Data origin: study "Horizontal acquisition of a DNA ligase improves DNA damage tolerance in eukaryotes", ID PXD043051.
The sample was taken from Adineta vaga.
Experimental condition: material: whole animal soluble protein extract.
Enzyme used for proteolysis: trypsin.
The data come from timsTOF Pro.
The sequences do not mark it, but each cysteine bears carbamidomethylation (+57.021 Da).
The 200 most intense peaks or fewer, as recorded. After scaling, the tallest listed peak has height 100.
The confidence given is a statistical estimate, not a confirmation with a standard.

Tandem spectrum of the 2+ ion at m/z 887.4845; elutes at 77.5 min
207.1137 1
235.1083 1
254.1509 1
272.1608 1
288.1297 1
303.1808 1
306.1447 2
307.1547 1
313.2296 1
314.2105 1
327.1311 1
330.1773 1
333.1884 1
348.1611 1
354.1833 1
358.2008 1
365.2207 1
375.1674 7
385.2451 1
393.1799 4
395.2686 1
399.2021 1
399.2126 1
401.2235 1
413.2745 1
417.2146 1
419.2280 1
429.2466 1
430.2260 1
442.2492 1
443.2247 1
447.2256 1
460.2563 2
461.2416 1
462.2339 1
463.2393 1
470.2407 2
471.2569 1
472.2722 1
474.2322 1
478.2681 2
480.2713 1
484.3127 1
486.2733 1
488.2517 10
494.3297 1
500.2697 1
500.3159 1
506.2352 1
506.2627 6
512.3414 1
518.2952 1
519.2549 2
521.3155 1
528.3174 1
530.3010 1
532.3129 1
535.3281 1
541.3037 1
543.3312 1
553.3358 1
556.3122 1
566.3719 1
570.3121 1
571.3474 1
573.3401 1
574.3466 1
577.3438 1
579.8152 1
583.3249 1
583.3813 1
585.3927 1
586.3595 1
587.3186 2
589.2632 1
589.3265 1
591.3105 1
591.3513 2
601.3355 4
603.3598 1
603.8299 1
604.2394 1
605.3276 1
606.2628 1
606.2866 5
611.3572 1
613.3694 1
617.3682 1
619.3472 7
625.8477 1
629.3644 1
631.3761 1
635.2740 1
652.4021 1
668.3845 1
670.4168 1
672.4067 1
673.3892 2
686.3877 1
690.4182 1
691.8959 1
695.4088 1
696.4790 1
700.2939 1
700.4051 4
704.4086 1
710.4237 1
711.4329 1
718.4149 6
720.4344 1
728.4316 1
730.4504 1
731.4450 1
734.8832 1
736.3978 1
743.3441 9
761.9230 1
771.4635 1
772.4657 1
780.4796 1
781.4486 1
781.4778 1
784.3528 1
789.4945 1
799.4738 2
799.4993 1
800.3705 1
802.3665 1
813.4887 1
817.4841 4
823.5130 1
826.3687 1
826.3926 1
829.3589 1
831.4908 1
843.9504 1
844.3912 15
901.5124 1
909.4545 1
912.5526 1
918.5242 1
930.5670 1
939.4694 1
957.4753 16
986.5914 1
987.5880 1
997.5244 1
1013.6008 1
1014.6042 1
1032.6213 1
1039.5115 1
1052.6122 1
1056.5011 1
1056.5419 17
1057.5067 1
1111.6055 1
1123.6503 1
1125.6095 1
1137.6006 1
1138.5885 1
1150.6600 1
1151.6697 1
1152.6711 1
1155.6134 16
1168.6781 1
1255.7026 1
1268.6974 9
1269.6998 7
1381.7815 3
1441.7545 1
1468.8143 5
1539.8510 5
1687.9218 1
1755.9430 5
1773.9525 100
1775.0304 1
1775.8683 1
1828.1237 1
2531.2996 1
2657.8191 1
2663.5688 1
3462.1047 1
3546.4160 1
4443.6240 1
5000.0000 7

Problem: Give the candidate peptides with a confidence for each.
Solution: SFASIIVVLTHSGESAR (prob. 0.99)

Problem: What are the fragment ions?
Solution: 1773.9525 -> parent, 1056.5419 -> y10, 1155.6134 -> y11, 957.4753 -> y9, 844.3912 -> y8, 488.2517 -> b5-H2O, 743.3441 -> y7, 1268.6974 -> y12, 1269.6998 -> y12 isotope, 619.3472 -> b6, 375.1674 -> b4-H2O, 506.2627 -> b5, 718.4149 -> b7, 1468.8143 -> y14, 606.2866 -> y6, 1539.8510 -> y15, 393.1799 -> b4, 700.4051 -> b7-H2O, 817.4841 -> b8, 601.3355 -> b6-H2O, 1381.7815 -> y13, 519.2549 -> y5, 799.4738 -> b8-H2O, 478.2681 -> a5, 470.2407 -> y9-H2O^2+, 306.1447 -> b3, 591.3513 -> a6, 333.1884 -> y3, 930.5670 -> b9, 690.4182 -> a7, 207.1137 -> a2, 1013.6008 -> b10-H2O, 912.5526 -> b9-H2O, 235.1083 -> b2, 413.2745 -> int. SIIV, 419.2280 -> int. FASI, 1039.5115 -> y10-NH3, 1168.6781 -> b11, 1138.5885 -> y11-NH3, 1255.7026 -> b12, 385.2451 -> int. ASII, 1137.6006 -> y11-H2O, 462.2339 -> y4, 1150.6600 -> b11-H2O, 1014.6042 -> b10-H2O isotope, 1151.6697 -> b11-H2O isotope, 314.2105 -> int. SII, 625.8477 -> y12-H2O^2+, 1152.6711 -> b11-H2O 2nd isotope, 761.9230 -> y15-NH3^2+, 463.2393 -> y4 isotope, 939.4694 -> y9-H2O, 254.1509 -> int. ASI-H2O, 272.1608 -> int. ASI, 589.2632 -> y6-NH3

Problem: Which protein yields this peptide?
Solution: Pyruvate kinase (EDS130_LOCUS14650, A0A815SXH2, Adineta ricciae), residues 472 to 488 (other genes whose proteins hold it: 7).

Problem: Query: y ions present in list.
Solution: y3, y4, y5, y6, y7, y8, y9, y10, y11, y12, y13, y14 and y15.

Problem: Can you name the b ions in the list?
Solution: b2, b3, b4, b5, b6, b7, b8, b9, b11 and b12.